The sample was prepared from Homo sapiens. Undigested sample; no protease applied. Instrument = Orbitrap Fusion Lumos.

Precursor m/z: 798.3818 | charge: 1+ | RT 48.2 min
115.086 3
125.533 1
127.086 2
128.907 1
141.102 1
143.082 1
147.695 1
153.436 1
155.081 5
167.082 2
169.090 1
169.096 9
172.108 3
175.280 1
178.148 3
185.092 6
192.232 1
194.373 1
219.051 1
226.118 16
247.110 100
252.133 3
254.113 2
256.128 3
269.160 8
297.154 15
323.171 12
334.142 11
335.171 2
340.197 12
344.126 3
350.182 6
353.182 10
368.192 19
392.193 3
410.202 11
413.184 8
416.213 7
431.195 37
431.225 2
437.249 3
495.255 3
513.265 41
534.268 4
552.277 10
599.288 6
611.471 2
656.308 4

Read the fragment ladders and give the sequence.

Precursor m/z 798.3818, charge 1+, neutral mass 797.375 Da.

y ions: C-terminus first, starting mass water plus a proton (19.018):
y2 247.110: +228.092 = maybe D + L/I, or E + V, or M + P, or N + N; order not shown
y3 334.142: +87.032 = S
y4 431.195: +97.053 = P
y6 599.288: +168.093 = maybe A + P; order not shown
y7 656.308: +57.020 = G
Final y -> MH+: 142.07 = tentatively A + A

Take a proton (1.007) as the start and read the b series from the N-terminus:
b2 143.082: +142.075 = tentatively A + A
b4 297.154: +154.072 = maybe G + P; order not shown
b5 368.192: +71.038 = A
b7 552.277: +184.085 = maybe P + S; order not shown
Last b ion to whole peptide (MH+, less water): 228.09 = maybe D + L/I, or E + V, or M + P, or N + N; order not shown

Across the two ladders, b 297.154 to the complement of y 599.288: 97.05 = P

So far the sequence reads [142.075 Da]GPAPS[228.092 Da], with masses in place of the unread parts.

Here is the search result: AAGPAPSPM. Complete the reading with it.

AA weighs 142.074, for the gap of 142.075.
PM weighs 228.093, for the gap of 228.092.
Calculated mass 797.374 Da; observed 797.375 Da.

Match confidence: secure, 99%
Matched peaks: y2 247.11; y4 431.20; b5 368.19; internal-AGP 226.12; b4 297.15; a5 340.20; internal-GPAP 323.17; y3 334.14; b7 552.28; internal-PAPS 353.18; internal-PA 169.10; y4-H2O 413.18; a4 269.16; b5-H2O 350.18; y6 599.29; internal-PS 185.09; internal-GP 155.08; b7-H2O 534.27; y7 656.31; a3 172.11; a2 115.09; internal-APS 256.13; internal-PS-H2O 167.08; internal-GP-CO 127.09; internal-PA-CO 141.10; b2 143.08